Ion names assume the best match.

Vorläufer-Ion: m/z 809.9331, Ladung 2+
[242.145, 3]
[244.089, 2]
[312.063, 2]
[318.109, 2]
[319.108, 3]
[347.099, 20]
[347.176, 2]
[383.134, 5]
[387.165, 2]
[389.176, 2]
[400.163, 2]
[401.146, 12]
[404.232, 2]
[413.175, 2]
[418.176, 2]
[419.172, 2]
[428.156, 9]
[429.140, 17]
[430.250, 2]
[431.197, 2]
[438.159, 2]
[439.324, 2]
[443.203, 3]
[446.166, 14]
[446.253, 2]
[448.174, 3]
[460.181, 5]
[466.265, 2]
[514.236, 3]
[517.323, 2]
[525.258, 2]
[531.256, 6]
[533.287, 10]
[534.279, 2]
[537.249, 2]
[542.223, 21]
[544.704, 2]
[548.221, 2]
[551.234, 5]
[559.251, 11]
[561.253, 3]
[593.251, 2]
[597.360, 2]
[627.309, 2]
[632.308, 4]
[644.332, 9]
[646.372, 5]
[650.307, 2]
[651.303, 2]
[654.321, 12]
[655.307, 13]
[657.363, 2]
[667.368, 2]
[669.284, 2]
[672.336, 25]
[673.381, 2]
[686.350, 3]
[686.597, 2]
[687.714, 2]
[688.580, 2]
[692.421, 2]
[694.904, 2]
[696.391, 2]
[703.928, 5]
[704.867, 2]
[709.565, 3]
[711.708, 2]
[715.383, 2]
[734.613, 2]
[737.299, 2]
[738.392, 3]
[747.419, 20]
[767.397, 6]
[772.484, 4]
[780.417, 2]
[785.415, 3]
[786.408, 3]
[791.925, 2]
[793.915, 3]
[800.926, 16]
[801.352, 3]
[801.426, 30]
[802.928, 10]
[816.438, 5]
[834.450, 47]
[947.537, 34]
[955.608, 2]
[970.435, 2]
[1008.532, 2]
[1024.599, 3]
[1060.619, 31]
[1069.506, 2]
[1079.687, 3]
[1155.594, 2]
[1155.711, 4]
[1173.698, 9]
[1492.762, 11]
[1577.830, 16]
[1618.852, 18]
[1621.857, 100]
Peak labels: 834.450 is y8; 947.537 is y9; 1060.619 is y10; 801.426 is prec-NH3^2; 672.336 is b6; 542.223 is b5-NH3; 347.099 is b3; 747.419 is y7; 1618.852 is prec; 429.140 is b4-NH3; 800.926 is prec-H2O^2; 446.166 is b4; 655.307 is b6-NH3; 654.321 is b6-H2O; 559.251 is b5; 533.287 is y5; 428.156 is b4-H2O; 1173.698 is y11; 767.397 is b7-H2O; 531.256 is a5; 646.372 is y6; 816.438 is y8-H2O; 785.415 is b7; 319.108 is a3; 244.089 is b2; 318.109 is int. DCV; 1155.594 is b11-H2O; 439.324 is int. VLLL; 446.253 is y4
Best match: QDCVLLLSTISLGEK (prob. 0.99)
Modified residues: none
Formula: C70H123N17O24S
Calculated monoisotopic mass: 1617.8648 Da
Precursor mass error: -8.1 ppm
Species: Bos taurus
Observed mass: 1617.852 Da
Order not shown by the fragments: Q1-D2, L12-K15

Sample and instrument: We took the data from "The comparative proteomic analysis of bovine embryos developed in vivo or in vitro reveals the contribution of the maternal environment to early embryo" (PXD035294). The sample analysed here came from Bos taurus. The proteins were cleaved with trypsin. The instrument was timsTOF.